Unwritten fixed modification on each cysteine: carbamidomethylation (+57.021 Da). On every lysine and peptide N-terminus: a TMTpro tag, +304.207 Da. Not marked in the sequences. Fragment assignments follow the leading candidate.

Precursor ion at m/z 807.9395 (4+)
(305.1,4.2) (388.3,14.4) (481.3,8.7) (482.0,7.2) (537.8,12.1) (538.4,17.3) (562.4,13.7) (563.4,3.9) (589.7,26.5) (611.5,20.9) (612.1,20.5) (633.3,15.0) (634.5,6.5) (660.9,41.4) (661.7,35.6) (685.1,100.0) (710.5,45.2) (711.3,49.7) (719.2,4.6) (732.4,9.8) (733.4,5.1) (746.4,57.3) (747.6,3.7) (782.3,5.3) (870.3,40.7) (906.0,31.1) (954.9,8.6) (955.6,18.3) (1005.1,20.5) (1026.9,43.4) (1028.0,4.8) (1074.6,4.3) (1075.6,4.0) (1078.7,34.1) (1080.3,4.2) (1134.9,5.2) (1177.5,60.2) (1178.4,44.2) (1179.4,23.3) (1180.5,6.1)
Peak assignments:
y9	1080.3
y10	1177.5
y10²⁺	589.7
y12²⁺	870.3
y14²⁺	954.9
y16³⁺	719.2
y17²⁺	1134.9
b3	633.3
b6²⁺	481.3
b7	1074.6
b8²⁺	611.5
b9²⁺	660.9
b10²⁺	710.5
b11²⁺	746.4
b13²⁺	1026.9
y10 13C	1178.4
Assignment: LTNTNLLFVVAEKPLCSQCEAGR
Conf.: highly likely, 90%
Modified residues: only the fixed ones; Molecular formula: C128[13C]14H236N34[15N]4O42S2; Calculated monoisotopic mass: 3227.7292 Da; Cleavages seen: 9 of 22; Protein: Voltage-dependent calcium channel subunit alpha-2/delta-2 (Cacna2d2, Q6PHS9); Position in protein: 1050-1072; Protein's organism: Mus musculus; Order not shown by the fragments: L1-N3, T4-L6, E12-K13, L15-R23

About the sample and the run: The material is from Mus musculus. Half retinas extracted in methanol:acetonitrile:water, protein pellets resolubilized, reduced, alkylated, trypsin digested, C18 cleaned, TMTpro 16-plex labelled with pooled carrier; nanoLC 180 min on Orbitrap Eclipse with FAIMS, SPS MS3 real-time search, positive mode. Experimental condition: material: retina; mixed conditions: nine mouse strains at 4, 12 and 18 months, both sexes, plus pooled carrier channel. The peptides result from digestion with trypsin. MS instrument: Orbitrap Eclipse | fragmentation: CID. Fragment tolerance: 0.5 m/z.